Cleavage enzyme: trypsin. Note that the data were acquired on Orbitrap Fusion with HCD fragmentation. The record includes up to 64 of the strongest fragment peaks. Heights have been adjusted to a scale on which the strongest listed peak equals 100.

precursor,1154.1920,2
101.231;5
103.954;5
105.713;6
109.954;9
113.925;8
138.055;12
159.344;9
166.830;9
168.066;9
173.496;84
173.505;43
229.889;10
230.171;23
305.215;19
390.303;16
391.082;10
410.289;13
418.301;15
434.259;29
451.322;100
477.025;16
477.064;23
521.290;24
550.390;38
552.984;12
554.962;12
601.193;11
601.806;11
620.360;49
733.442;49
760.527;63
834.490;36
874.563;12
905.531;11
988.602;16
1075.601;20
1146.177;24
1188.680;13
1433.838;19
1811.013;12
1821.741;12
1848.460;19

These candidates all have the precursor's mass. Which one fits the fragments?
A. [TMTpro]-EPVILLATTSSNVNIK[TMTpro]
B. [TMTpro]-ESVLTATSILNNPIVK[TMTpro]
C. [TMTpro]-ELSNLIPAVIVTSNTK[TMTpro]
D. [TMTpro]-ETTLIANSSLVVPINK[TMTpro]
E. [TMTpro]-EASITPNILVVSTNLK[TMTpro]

Chosen: B ([TMTpro]-ESVLTATSILNNPIVK[TMTpro]). Ion types: b and y; matched: 2 for A, 11 for B, 2 for C, 4 for D and 2 for E.

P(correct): 0.99
Annotation: cleaved tag (305.215), b1 (434.259), y1 (451.322), b2 (521.290), y2 (550.390), b3 (620.360), b4 (733.442), y4 (760.527), b5 (834.490), y5 (874.563), b6 (905.531), b8-H2O (1075.601), b9-H2O (1188.680), b11 (1433.838)